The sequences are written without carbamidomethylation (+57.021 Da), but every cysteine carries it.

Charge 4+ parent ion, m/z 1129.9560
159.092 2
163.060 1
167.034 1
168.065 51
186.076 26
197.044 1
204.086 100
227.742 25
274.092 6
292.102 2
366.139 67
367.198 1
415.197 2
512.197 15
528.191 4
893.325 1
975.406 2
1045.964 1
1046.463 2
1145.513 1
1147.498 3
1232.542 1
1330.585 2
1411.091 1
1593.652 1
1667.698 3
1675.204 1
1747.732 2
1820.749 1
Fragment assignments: oxonium HexNAc = 204.086, oxonium HexHexNAc = 366.139, oxonium HexNAc-2H2O = 168.065, oxonium HexNAc-H2O = 186.076, oxonium HexHexNAcFuc = 512.197, oxonium NeuAc-H2O = 274.092, oxonium Hex2HexNAc = 528.191, Y1(2+) = 1147.498, immonium W = 159.092, Y0(2+) M+1 = 1046.463, oxonium NeuAc = 292.102, y8 = 975.406, b3 = 415.197, y11 = 1232.542, y10 = 1145.513, Y0(2+) = 1045.964, y3 = 367.198, Y4(2+) = 1411.091
Best match: LDWLGN[Glycan:HexNAc5Hex6Fuc1NeuAc1]CSGLNDESYGYK with an M+1 precursor (confidence 90%)
PTMs: an N-glycan of composition HexNAc5Hex6Fuc1NeuAc1 on N6
Formula: C184H283N29O99S
Intensity explained: 88%
Bonds covered: 5 of 17
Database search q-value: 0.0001
Residues whose order the peaks leave open: L1-W3, L4-C7, G9-L10, N11-Y15, G16-K18

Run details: Proteins were proteolysed with trypsin. The data were collected using HCD fragmentation.